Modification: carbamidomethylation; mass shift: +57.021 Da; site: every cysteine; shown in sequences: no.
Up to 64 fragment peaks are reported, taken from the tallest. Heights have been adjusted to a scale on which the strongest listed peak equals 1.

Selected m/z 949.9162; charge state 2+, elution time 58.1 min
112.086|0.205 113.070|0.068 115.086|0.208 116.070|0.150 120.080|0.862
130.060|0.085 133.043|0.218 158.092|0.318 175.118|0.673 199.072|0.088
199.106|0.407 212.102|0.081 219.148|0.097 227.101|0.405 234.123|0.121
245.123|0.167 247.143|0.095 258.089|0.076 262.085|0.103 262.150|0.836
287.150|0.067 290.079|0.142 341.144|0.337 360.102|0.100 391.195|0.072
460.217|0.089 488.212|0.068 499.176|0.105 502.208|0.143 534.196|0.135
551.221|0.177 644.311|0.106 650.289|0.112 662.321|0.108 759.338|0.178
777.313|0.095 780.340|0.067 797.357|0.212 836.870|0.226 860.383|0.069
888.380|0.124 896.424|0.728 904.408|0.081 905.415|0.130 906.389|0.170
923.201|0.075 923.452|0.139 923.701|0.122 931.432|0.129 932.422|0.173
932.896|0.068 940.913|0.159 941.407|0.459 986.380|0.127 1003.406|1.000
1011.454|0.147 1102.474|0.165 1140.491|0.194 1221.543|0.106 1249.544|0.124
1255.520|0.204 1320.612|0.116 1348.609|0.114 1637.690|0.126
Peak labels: 112.086 [immonium R-NH3], 120.080 [immonium F], 133.043 [immonium C(cam)], 158.092 [y(1)-NH3], 175.118 [y(1)], 199.106 [a(2)], 219.148 [int. VF-CO], 227.101 [b(2)], 245.123 [y(2)-NH3], 247.143 [int. VF], 262.085 [int. CE-CO], 262.150 [y(2)], 290.079 [int. CE], 341.144 [b(3)], 360.102 [int. DED], 391.195 [y(3)], 460.217 [a(4)], 488.212 [b(4)], 502.208 [b(8)^2], 534.196 [y(4)-NH3], 551.221 [y(4)], 644.311 [b(5)], 650.289 [y(5)], 759.338 [b(6)], 797.357 [y(6)], 836.870 [y(13)^2], 860.383 [a(7)], 888.380 [b(7)], 896.424 [y(7)], 940.913 [precursor-H2O^2], 941.407 [precursor-NH3^2], 986.380 [b(8)-NH3], 1003.406 [b(8)], 1011.454 [y(8)], 1102.474 [b(9)], 1140.491 [y(9)], 1221.543 [a(10)], 1249.544 [b(10)], 1255.520 [y(10)], 1320.612 [a(11)], 1348.609 [b(11)], 1637.690 [b(13)]
Best hit: PENFRDEDVFVCESR
Est. probability: 99%
PTMs: only the fixed ones
Calculated mass: 1897.8265 Da
Precursor mass error: -4.5 ppm
Explained intensity: 81%
Cleavages seen: 13 of 14
Source protein: Protein polybromo-1 (PBRM1, Q86U86)
Residues: 1048-1062
Precursor neutral mass: 1897.818 Da
Residues whose order the peaks leave open: P1-E2

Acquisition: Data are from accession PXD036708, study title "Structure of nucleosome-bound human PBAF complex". Species: Homo sapiens. PBAF (expressed in Expi293F cells) mixed 1:1 with acetylated nucleosome plus ADP-BeF3, cross-linked with DSS, acetone precipitated, reduced, alkylated, trypsin digested, C18 desalted; EASY-nLC, Q Exactive DDA, pLink2 analysis. Conditions of this sample: strain: Expi293F; material: purified recombinant PBAF complex bound to acetylated nucleosome; treatment: DSS cross-linking with ADP-BeF3. Proteolysis was carried out with trypsin. Recorded with HCD fragmentation (instrument: Q Exactive).